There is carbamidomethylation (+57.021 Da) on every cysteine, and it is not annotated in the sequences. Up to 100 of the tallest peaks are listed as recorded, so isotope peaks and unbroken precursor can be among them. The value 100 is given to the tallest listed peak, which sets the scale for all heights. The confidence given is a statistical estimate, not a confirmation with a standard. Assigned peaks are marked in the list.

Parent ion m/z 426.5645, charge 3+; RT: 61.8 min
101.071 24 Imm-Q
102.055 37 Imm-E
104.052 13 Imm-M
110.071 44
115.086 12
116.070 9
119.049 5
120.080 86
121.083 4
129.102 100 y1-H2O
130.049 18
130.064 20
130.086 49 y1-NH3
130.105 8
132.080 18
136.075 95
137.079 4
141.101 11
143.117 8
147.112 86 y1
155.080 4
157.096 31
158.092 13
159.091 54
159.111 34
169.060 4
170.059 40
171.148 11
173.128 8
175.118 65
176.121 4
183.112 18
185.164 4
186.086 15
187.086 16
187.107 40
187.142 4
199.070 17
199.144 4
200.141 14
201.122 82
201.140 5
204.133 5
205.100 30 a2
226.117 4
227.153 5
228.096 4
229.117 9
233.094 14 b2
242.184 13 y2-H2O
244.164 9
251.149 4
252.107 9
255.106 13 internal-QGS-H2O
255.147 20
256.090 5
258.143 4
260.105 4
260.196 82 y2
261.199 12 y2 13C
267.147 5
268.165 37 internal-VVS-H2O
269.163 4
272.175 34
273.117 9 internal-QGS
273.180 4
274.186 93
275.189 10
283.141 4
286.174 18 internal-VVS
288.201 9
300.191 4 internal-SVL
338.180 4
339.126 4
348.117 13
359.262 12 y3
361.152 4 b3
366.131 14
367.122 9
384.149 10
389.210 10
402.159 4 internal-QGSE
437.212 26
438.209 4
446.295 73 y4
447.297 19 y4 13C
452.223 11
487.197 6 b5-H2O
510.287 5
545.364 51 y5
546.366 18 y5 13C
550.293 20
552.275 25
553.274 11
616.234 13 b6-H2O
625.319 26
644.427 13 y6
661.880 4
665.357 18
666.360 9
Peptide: TMQGSEVVSVLK
Est. probability: 99%
Modified residues: none
Mass error: +1.5 ppm
Backbone bonds with an ion: 8 of 11
Order not fixed by the main ion series: T1-M2, G4-E6

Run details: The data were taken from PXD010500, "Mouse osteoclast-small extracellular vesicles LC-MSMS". Biological source: Mus musculus. Sample conditions: strain: RAW264.7; material: small extracellular vesicles from maturing osteoclasts; treatment: RANKL 100 ng/mL and M-CSF 10 ng/mL; medium: alpha-MEM with 10% FBS; extract: 100,000 g pellet, tryptic digest. Digestion of the proteins employed trypsin. Acquisition instrument: Q Exactive.